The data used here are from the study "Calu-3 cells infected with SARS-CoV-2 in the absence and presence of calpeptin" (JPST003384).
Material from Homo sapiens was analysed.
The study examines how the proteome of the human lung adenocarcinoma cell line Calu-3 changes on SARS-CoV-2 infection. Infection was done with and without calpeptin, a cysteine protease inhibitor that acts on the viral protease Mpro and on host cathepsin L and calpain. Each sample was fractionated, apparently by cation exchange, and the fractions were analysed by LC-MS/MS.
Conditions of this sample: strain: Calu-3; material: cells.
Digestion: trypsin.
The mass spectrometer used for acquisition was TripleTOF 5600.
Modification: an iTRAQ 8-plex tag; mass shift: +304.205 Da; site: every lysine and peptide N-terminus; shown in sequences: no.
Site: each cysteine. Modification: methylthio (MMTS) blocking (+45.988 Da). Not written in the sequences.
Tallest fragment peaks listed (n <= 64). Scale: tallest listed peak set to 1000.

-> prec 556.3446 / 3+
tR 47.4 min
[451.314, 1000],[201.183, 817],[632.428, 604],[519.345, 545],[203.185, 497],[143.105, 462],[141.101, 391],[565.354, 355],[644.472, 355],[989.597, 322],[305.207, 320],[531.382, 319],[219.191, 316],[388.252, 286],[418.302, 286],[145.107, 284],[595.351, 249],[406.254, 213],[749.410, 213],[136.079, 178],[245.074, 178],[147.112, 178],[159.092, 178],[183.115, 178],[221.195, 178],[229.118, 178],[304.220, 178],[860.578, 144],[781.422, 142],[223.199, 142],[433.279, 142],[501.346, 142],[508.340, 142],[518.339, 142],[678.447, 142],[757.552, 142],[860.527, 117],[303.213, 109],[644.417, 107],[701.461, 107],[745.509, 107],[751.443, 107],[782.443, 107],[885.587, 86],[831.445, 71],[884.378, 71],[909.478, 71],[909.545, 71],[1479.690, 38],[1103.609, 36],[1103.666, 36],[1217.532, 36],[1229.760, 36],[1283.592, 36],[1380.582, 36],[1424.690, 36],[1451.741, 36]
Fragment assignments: y1 +K 451.314 | y2 +N 565.354 | y3 +L 678.447 | b1 +T 406.254 | b2 +L 519.345 | b3 +L 632.428 | b4 +I 745.509 | b5 +D 860.527 | b6 +E 989.597
Peptide candidates:
  TLLIDELNK (high)
Theoretical neutral mass: 1666.0126 Da | Precursor mass error: -0.4 ppm | Explained intensity: 28% | Bonds covered: 8 of 8 | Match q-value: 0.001 | Source protein: Anillin (ANLN, Q9NQW6) | Residues: 771-779 | Taxon: Homo sapiens | Observed mass: 1666.012 Da | Order not shown by the fragments: none